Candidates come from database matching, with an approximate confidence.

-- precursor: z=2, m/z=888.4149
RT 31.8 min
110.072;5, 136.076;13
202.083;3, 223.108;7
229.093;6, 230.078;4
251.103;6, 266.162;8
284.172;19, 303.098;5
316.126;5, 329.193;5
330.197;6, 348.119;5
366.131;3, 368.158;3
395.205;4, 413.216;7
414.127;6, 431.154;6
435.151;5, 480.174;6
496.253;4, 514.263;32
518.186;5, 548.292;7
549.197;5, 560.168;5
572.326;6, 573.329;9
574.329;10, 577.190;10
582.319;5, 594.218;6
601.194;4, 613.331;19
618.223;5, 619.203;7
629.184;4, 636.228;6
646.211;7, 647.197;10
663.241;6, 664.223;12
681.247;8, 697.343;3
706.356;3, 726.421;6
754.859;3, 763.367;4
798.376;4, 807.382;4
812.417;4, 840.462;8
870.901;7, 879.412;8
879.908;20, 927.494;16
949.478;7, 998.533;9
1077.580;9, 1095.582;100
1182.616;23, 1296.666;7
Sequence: YSDNNSPASNIVTEHK - 99%
PTMs: none | Formula: C74H114N22O29 | Intensity explained: 76%
Peak annotations: 110.072 -> immonium H | 136.076 -> immonium Y | 202.083 -> internal NS | 223.108 -> a2 | 229.093 -> internal NN | 230.078 -> internal DN | 251.103 -> b2 | 266.162 -> y2-H2O | 284.172 -> y2 | 316.126 -> internal NNS | 348.119 -> b3-H2O | 366.131 -> b3 | 368.158 -> internal TEH | 395.205 -> y3-H2O | 413.216 -> y3 | 431.154 -> internal SDNN | 480.174 -> b4 | 496.253 -> y4-H2O | 514.263 -> y4 | 548.292 -> y10²⁺ | 577.190 -> b5-NH3 | 594.218 -> b5 | 613.331 -> y5 | 663.241 -> b6-H2O | 664.223 -> b6-NH3 | 681.247 -> b6 | 697.343 -> y13-NH3²⁺ | 726.421 -> y6 | 754.859 -> y14-NH3²⁺ | 763.367 -> y14²⁺ | 798.376 -> y15-NH3²⁺ | 840.462 -> y7 | 879.412 -> p-H2O²⁺ | 879.908 -> p-NH3²⁺ | 927.494 -> y8 | 998.533 -> y9 | 1077.580 -> y10-H2O | 1095.582 -> y10 | 1182.616 -> y11 | 1296.666 -> y12

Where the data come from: Sample: Homo sapiens. Ion dissociation was performed by HCD.